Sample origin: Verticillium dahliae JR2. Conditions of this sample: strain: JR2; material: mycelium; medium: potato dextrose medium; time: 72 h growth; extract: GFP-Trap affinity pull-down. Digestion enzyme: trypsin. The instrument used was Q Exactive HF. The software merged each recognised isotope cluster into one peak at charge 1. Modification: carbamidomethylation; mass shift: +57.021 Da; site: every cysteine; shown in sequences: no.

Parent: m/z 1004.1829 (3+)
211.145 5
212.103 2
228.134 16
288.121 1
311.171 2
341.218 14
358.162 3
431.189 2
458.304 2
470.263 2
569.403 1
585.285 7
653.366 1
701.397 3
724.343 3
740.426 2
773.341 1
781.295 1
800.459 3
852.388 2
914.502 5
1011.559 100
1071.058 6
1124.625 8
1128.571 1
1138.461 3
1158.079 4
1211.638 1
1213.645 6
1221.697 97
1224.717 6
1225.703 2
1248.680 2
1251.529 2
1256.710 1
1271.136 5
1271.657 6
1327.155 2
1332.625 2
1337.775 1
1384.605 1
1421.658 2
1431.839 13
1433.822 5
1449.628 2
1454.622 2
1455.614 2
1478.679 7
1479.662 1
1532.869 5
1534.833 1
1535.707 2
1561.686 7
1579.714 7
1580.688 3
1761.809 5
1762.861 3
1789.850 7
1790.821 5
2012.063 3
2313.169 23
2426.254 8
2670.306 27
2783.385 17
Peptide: NLIEDIGDEGITADTPIPIPNVNEAVLR with a sodium ion in place of a proton (+21.982 Da) (unlocalised) - high, 90%
Organism: Verticillium dahliae
Identified fragments: y4 at 458.304, y6 at 701.397, y7 at 800.459, y8 at 914.502, y9 at 1011.559, y10 at 1124.625, y11 at 1221.697, y13 at 1431.839, y14 at 1532.869, y19 at 2012.063, y20++ at 1071.058, y21++ at 1128.571, y22 at 2313.169, y23 at 2426.254, y23++ at 1213.645, y24++ at 1271.136, y25 at 2670.306, y26 at 2783.385, b2 at 228.134, b3 at 341.218, b4 at 470.263, b5 at 585.285, b14 at 1478.679, b15 at 1579.714, b17 at 1789.850, y25-NH3++ at 1327.155, b15-H2O at 1561.686, PI internal at 211.145, PN internal at 212.103, PNV internal at 311.171, IED internal at 358.162